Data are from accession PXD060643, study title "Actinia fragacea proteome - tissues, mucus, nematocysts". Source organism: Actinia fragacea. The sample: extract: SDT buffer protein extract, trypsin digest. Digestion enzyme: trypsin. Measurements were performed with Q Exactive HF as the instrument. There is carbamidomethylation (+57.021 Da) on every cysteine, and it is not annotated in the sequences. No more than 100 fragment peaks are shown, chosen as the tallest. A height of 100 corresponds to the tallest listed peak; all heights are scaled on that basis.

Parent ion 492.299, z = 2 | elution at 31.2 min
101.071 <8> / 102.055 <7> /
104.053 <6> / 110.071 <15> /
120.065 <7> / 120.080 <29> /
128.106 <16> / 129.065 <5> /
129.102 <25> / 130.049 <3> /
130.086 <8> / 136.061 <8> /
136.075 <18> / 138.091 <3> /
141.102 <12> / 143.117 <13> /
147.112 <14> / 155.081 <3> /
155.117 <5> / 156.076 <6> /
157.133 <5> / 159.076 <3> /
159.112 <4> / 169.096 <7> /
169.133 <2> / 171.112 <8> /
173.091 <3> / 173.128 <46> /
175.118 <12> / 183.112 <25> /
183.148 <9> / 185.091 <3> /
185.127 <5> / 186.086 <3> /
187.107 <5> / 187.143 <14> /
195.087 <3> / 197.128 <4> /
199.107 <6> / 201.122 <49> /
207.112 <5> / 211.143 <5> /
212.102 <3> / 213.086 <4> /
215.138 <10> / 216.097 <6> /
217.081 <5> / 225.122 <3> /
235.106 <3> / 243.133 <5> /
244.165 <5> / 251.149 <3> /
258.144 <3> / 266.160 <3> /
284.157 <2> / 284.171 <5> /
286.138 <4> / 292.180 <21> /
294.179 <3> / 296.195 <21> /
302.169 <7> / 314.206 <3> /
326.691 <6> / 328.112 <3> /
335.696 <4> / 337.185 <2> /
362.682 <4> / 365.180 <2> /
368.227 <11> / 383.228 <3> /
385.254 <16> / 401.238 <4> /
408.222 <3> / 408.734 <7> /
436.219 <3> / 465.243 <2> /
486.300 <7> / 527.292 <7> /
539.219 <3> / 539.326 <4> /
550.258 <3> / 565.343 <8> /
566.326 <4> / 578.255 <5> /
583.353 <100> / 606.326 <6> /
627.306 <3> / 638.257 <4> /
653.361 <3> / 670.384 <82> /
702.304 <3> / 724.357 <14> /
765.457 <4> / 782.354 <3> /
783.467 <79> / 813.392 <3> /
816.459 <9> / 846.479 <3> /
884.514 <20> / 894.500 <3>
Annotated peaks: 385.254 y(3) +PVR[+14.0157], 486.300 y(4) +T, 583.353 y(5) +P, 292.180 y(5)^2+, 670.384 y(6) +S, 335.696 y(6)^2+, 783.467 y(7) +L, 884.514 y(8) +T, 201.122 b(2) +VT, 314.206 b(3) +L, 401.238 b(4) +S, 368.227 y(3)-NH3, 565.343 y(5)-H2O, 566.326 y(5)-NH3, 653.361 y(6)-NH3, 326.691 y(6)-H2O^2+, 765.457 y(7)-H2O, 183.112 b(2)-H2O, 296.195 b(3)-H2O, 383.228 b(4)-H2O, 173.128 a(2), 169.133 internal PV-CO, 171.112 internal PT-CO, 185.091 internal SP, 187.143 internal TL-CO, 197.128 internal PV, 199.107 internal PT, 215.138 internal TL, 284.157 internal TLS-H2O, 286.138 internal SPT, 302.169 internal TLS
Candidate: VTLSPTPVR[+14.0157]
Estimated probability: 0.40
Neutral mass: 982.583 Da